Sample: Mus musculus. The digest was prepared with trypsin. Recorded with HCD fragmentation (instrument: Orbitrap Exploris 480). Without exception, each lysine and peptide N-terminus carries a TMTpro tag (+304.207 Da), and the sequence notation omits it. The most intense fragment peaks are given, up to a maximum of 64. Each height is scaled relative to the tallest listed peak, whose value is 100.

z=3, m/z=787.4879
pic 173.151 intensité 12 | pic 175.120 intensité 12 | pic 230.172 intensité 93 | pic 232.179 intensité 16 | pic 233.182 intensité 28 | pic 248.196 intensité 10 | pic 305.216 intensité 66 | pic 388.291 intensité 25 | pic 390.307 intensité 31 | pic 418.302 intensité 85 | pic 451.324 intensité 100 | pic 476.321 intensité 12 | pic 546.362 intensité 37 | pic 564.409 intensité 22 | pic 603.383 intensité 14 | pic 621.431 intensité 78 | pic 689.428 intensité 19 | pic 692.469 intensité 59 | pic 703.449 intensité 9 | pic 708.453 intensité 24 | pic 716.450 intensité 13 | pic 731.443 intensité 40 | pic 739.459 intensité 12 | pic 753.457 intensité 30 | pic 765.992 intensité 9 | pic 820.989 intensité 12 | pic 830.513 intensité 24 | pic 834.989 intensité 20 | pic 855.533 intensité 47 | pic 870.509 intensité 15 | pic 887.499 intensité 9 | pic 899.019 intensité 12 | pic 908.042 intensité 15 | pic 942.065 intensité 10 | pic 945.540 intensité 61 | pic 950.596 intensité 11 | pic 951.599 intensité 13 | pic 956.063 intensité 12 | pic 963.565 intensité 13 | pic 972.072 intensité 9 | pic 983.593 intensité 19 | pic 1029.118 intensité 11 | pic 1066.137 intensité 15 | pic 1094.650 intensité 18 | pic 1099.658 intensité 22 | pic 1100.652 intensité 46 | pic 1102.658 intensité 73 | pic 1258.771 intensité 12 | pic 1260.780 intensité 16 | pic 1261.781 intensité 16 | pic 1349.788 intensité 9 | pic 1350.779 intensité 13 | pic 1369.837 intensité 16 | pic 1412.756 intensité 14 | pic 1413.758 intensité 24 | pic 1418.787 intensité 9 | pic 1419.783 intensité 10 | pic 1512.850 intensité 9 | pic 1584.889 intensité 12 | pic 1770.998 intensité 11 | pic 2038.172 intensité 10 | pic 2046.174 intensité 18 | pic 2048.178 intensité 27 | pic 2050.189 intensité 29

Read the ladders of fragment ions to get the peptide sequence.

The precursor m/z of 787.4879 at charge 3+ translates to a neutral mass of 2359.442 Da.

Beginning at water plus a proton (19.018), read the y ions from the C-terminus:
y1 451.324: +432.306 = K(+304.21)
y2 564.409: +113.085 = L/I
y3 621.431: +57.022 = G
y4 692.469: +71.038 = A
y5 855.533: +163.064 = Y
y6 983.593: +128.060 = Q
MH+ - last y ion: 1376.86 = an unread stretch

The b series goes from the N-terminus, and its starting value is a proton (1.007):
b1 418.302: +417.295 = L/I with the terminal +304.21
b2 546.362: +128.060 = Q
b3 603.383: +57.021 = G
b4 731.443: +128.060 = Q
b5 830.513: +99.070 = V
b6 945.540: +115.027 = D

Joining the ladders at b 945.540 and y 983.593: 432.32 = K(+304.21)

Sequence matched: LQGQVDKQYAGLK (theoretical mass 2359.405 Da). The ladders do not distinguish L from I.

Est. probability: 90%
Peak identities: y1 (451.32) | b1 (418.30) | y3 (621.43) | intact tag (305.22) | b6 (945.54) | y4 (692.47) | y5 (855.53) | b4 (731.44) | b2 (546.36) | a1 (390.31) | b8++ (753.46) | b5 (830.51) | y7++ (708.45) | y2 (564.41) | b9++ (834.99) | y6 (983.59) | b7++ (689.43) | b10++ (870.51) | y11++ (908.04) | b3 (603.38) | y12-NH3++ (963.57) | b11++ (899.02) | y12++ (972.07) | a4 (703.45)